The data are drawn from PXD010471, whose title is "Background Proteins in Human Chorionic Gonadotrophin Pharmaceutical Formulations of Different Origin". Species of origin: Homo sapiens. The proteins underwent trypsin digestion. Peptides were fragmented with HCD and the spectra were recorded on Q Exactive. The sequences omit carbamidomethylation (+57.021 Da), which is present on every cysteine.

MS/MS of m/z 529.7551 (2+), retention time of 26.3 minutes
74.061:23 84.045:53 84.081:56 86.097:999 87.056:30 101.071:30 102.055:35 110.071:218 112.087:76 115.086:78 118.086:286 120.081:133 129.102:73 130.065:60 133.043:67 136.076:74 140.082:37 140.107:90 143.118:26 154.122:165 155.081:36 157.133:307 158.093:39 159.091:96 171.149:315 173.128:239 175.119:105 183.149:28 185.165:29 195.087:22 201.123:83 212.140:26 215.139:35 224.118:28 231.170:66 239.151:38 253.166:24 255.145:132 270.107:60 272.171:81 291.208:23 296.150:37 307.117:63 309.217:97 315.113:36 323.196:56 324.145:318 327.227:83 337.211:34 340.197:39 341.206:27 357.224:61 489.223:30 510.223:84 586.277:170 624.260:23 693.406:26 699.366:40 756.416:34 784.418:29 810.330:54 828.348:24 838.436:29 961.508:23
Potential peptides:
1. WHWSSGSLV, probable, 95%
Theoretical neutral mass: 1057.4981 Da
Peak identities: 118.086 [y1]; 231.170 [y2]; 324.145 [b2]; 510.223 [b3]; 828.348 [b7]; 810.330 [b7-H2O]; 296.150 [a2]; 86.097 [L/I immonium]; 110.071 [H immonium]; 159.091 [W immonium]